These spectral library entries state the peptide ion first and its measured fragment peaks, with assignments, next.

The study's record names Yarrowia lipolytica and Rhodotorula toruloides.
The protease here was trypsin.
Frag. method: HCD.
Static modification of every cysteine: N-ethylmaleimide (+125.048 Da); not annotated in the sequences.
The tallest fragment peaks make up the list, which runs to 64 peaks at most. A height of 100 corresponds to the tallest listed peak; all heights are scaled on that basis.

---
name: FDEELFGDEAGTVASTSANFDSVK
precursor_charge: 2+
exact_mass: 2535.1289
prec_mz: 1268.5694
mz_values: [1902.8759, 1756.7505, 1755.7916, 1583.7498, 1454.7024, 1392.5887, 1383.6704, 1326.6495, 1225.5986, 1214.9359, 1153.4663, 1126.5347, 1108.5132, 1082.4379, 1055.4976, 1006.3949, 968.4660, 867.4174, 790.7493, 781.3382, 780.3785, 753.3426, 709.3509, 634.2722, 606.2819, 595.3079, 521.1869, 487.2044, 448.2456, 392.1427, 374.1178, 372.1771, 280.3454, 263.1025, 259.0904, 245.0748, 241.9805, 196.9283, 178.3199, 168.6968, 153.6311, 120.0802, 111.3131]
intensity_values: [29, 10, 63, 36, 50, 18, 90, 27, 47, 8, 13, 100, 8, 12, 63, 9, 23, 30, 8, 20, 16, 9, 29, 42, 15, 14, 30, 20, 8, 19, 17, 12, 6, 14, 13, 8, 8, 6, 68, 6, 6, 11, 5]
ion: ["y19", "b17", "y18", "y16", "y15", "b13-H2O", "y14", "y13", "y12", null, "b10", "y11", null, "b9", "y10", null, "y9", "y8", null, "b6", null, "a6", "y6", "b5", null, "y5", "b4", "int(DEEL)", null, "b3", "int(DEE)", "int(EEL)", null, "b2", "int(EE)", "int(DE)", null, null, null, null, null, "immonium F", null]
Certainty: 99%

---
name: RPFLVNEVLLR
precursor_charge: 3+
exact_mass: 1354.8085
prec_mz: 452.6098
mz_values: [955.5367, 938.5086, 856.4668, 842.5081, 839.4407, 828.4700, 825.4781, 754.4111, 743.4406, 727.4233, 726.4138, 725.4271, 699.4300, 629.3973, 613.3812, 611.3852, 585.3868, 514.3128, 500.3548, 486.3180, 455.7614, 446.7543, 442.7253, 428.7366, 424.2912, 420.2228, 409.2434, 407.2656, 401.2864, 401.2291, 397.2090, 384.2602, 383.2217, 381.2491, 364.2162, 355.1966, 354.2130, 353.2539, 343.1606, 339.2018, 339.1492, 338.1452, 326.1334, 311.2065, 310.2119, 307.1928, 298.1390, 288.2022, 280.1273, 271.1758, 268.1646, 254.1596, 244.0918, 242.1485, 226.0810, 216.0968, 214.1174, 211.1434, 201.1461, 197.1275, 183.1482, 175.1179, 169.1325, 120.0799]
intensity_values: [4, 4, 42, 5, 11, 7, 4, 5, 54, 31, 10, 3, 3, 33, 50, 6, 16, 99, 51, 18, 8, 7, 3, 9, 21, 3, 3, 3, 100, 25, 3, 4, 4, 13, 5, 3, 5, 7, 4, 61, 8, 4, 4, 7, 4, 3, 3, 24, 3, 5, 23, 7, 9, 3, 6, 5, 3, 5, 3, 10, 5, 20, 11, 3]
ion: ["b8", "b8-NH3", "b7", "y7", "b7-NH3", "a7", "y7-NH3", null, "y6", "b6", "y6-NH3", "y6-H2O", "a6", "y5", "b5", "y5-H2O", "a5", "b4", "y4", "a4", null, null, null, "b7(2+)", null, "b7-NH3(2+)", null, null, "y3", "b3", null, "y3-NH3", "b3-H2O", null, "b6(2+)", null, null, null, "int(VNE)", null, null, null, null, null, null, "b5(2+)", null, "y2", null, "y2-NH3", null, "b2", "int(NE)", null, "int(NE-H2O)", "int(NE-CO)", "int(VN)", null, "y3(2+)", null, null, "y1", null, "immonium F"]
Certainty: 99%

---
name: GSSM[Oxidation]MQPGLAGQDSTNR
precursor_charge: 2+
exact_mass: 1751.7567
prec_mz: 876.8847
mz_values: [1390.6467, 1374.6371, 1243.6022, 1226.5748, 1225.5840, 1115.5415, 1098.5137, 1097.5306, 1018.4890, 976.4216, 961.4658, 958.4178, 905.3847, 867.8794, 848.3843, 844.8834, 777.3467, 760.3196, 720.3282, 695.8247, 678.3011, 638.2258, 636.2954, 621.2004, 620.2159, 613.2999, 603.1936, 602.2050, 592.2670, 585.1802, 574.2273, 562.2254, 558.2757, 557.2047, 556.2177, 527.1945, 524.2842, 510.1685, 509.1869, 494.1745, 492.1567, 477.2408, 474.1510, 472.1480, 446.1688, 434.1695, 407.1400, 379.1277, 361.1169, 289.1612, 276.1006, 235.0739, 214.0813, 196.0703, 178.3299, 178.3139, 175.1179, 123.9452]
intensity_values: [2, 3, 11, 5, 2, 100, 3, 2, 7, 3, 3, 1, 3, 2, 16, 3, 15, 1, 2, 1, 2, 7, 2, 1, 6, 2, 2, 2, 3, 1, 5, 1, 4, 2, 2, 3, 1, 5, 1, 1, 2, 7, 2, 2, 3, 2, 2, 1, 2, 1, 3, 1, 2, 1, 1, 2, 1, 3]
ion: [null, "y13", "y12", "y12-NH3", "y12-H2O", "y11", "y11-NH3", "y11-H2O", "y10", "b10", "y9", "b10-H2O", "b9", "precursor-H2O(2+)", "y8", "precursor-CH4SO(2+)", "y7", "y7-NH3", "y6", null, null, "b6", null, "b6-NH3", "b6-H2O", "y12-H2O(2+)", null, null, "y5", null, "b6-CH4SO", null, "y11(2+)", null, null, null, "int(PGLAGQ)", "b5", null, "int(SM[Oxidation]MQ)", "b5-H2O", "y4", null, null, "b5-CH4SO", null, "int(M[Oxidation]MQ)", "b4", "b4-H2O", "y2", null, "int(SM[Oxidation])", "b3-H2O", null, null, null, "y1", null]
Certainty: 98%